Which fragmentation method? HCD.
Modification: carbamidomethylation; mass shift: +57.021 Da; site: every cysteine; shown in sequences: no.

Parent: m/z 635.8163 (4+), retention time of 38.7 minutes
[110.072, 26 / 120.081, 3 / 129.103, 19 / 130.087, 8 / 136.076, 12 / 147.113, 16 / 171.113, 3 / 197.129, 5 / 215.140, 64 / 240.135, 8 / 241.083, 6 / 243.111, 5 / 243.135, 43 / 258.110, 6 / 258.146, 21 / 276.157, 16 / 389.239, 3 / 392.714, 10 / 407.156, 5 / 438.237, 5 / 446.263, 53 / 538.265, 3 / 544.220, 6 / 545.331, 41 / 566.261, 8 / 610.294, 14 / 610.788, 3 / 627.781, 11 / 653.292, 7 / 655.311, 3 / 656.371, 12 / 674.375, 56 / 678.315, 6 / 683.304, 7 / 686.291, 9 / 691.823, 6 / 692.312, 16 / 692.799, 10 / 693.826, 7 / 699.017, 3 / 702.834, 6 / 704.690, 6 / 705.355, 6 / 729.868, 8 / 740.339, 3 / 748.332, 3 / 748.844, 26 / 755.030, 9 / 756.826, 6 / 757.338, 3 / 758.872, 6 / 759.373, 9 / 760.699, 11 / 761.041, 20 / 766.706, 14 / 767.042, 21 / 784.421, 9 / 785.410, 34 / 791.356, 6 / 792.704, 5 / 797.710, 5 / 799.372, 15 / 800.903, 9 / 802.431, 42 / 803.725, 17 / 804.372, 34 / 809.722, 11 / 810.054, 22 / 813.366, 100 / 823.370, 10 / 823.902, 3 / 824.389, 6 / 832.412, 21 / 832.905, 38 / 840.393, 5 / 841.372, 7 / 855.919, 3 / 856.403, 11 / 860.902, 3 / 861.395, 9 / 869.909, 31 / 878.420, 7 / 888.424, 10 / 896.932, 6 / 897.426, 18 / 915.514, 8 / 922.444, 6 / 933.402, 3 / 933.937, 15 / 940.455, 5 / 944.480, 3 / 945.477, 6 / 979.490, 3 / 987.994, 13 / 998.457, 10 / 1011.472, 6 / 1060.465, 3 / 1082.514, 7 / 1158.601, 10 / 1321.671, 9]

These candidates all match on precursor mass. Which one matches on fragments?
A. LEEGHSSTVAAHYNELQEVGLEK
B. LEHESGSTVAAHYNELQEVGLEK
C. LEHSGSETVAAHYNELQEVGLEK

LEEGHSSTVAAHYNELQEVGLEK, option A.

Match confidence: very strong
Peak identities:
ion	m/z
H immonium	110.072
y1-H2O	129.103
y1-NH3	130.087
Y immonium	136.076
y1	147.113
int(VA)	171.113
a2	215.140
b2	243.135
int(QE)	258.110
y2-H2O	258.146
y2	276.157
y3	389.239
y7-H2O^2	392.714
int(YNE)	407.156
y4	446.263
a5	538.265
int(HYNE)	544.220
y5	545.331
b5	566.261
b12^2	610.294
b6	653.292
y6-H2O	656.371
y6	674.375
b13^2	691.823
y19^3	704.690
y12^2	729.868
b14-NH3^2	740.339
b14^2	748.844
y21^3	766.706
y21^3 13C	767.042
y7-H2O	784.421
y7-NH3	785.410
y14^2	800.903
y7	802.431
y22^3	809.722
y22^3 13C	810.054
b15^2	813.366
b8-H2O	823.370
b8	841.372
b16-H2O^2	860.902
b16-NH3^2	861.395
b16^2	869.909
y8	915.514
b17^2	933.937
y17^2	944.480
y18-NH3^2	979.490
y18^2	987.994
b18^2	998.457
b10	1011.472
b11	1082.514
y10	1158.601
y11	1321.671